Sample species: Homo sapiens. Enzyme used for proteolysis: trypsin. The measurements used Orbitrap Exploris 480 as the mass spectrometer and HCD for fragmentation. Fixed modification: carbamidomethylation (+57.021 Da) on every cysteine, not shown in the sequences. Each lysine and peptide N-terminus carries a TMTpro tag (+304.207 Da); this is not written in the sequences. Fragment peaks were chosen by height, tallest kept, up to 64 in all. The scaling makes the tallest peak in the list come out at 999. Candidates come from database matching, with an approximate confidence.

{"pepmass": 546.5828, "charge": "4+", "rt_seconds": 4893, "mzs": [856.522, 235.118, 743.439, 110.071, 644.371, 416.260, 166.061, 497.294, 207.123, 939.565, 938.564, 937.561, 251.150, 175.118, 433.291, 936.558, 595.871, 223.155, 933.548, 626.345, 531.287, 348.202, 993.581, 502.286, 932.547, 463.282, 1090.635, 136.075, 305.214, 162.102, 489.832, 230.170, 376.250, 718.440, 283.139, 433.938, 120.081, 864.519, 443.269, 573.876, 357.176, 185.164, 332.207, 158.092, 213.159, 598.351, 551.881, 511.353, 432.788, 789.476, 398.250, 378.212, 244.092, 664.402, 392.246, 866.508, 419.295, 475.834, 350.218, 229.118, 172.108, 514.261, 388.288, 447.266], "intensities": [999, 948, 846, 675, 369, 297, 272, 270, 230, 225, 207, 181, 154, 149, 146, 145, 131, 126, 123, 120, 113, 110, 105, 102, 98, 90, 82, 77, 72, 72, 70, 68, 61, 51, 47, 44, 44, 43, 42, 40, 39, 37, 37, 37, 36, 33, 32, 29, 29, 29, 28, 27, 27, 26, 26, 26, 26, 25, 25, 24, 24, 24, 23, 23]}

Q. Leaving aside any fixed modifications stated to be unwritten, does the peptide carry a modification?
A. No, there is none to report.

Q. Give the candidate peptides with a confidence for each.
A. AGKLDPHLVLDQLR
Conf.: 99%

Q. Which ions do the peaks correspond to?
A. 856.522 y7+; 235.118 int(PH); 743.439 y6+; 110.071 immonium H; 644.371 y5+; 416.260 y3+; 497.294 y8++; 207.123 int(PH-CO); 939.565 b12-H2O++; 251.150 int(HL); 175.118 y1+; 433.291 b3++; 595.871 b6++; 223.155 int(HL-CO); 531.287 y4+; 348.202 int(PHL); 993.581 y8+; 1090.635 y9+; 305.214 cleaved tag; 489.832 b4++; 376.250 b1+; 718.440 int(GKLD); 443.269 b7+++; 357.176 int(LDQ); 185.164 int(LV-CO); 158.092 y1-NH3+; 213.159 int(LV); 398.250 y3-H2O+; 244.092 int(DQ); 664.402 b7++; 350.218 int(HLV); 229.118 int(LD); 514.261 y4-NH3+

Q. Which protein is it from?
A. Myosin-10 (MYH10, P35580), residues 687 to 700 (not unique: other genes encoding it, 1).